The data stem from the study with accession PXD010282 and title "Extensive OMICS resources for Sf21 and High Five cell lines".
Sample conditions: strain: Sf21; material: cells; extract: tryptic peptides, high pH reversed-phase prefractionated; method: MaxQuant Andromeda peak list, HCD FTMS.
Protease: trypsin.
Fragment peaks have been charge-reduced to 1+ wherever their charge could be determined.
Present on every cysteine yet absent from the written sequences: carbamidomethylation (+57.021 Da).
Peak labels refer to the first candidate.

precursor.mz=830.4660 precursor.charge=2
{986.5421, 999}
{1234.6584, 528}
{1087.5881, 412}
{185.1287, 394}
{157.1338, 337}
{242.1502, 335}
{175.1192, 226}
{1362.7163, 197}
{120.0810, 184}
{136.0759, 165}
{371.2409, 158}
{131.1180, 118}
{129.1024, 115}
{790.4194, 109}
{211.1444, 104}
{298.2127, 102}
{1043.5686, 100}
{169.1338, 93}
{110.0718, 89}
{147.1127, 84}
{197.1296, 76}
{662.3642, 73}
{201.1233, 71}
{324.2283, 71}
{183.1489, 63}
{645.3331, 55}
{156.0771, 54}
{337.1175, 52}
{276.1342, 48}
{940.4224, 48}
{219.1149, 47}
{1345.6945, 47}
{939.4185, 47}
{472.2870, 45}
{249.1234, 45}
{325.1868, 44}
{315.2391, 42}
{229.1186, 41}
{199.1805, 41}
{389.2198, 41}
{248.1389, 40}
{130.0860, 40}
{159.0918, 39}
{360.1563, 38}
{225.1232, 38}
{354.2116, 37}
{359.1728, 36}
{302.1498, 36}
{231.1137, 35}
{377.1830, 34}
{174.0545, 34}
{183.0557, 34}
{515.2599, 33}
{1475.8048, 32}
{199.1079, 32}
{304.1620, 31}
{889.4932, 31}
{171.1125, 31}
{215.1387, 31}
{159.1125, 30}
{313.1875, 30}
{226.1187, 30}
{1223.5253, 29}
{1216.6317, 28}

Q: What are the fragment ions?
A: y1 175.12; y3 371.24; y4 472.29; y5 662.36; y6 790.42; y7 889.49; y8 986.54; y9 1087.59; y10 1234.66; y11 1362.72; y12 1475.80; b2 185.13; b3 298.21; y3-NH3 354.21; y5-NH3 645.33; y11-NH3 1345.69; a2 157.13; int PV-CO 169.13; int TP-CO 171.11; int PV 197.13; int TP 199.11; int FT-H2O 231.11; int LQ 242.15; int QF-CO 248.14; int FT 249.12; int QF 276.13; int PVQ 325.19; int QFT-H2O 359.17; int QFT 377.18; int LQF 389.22; int PVQW[+3.9949] 515.26; Imm-F 120.08; Imm-W 159.09

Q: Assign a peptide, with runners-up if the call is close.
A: AILQFTPVQW[+3.9949]TPVR
Estimated probability: 90%

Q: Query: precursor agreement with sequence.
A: Theoretical m/z = 830.4645, thus error = +1.8 ppm.

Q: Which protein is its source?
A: Phosphatidylserine synthase (LOC118273108, A0A9R0EMZ2, Spodoptera frugiperda), residues 265 to 278 (other genes whose proteins hold it: 1).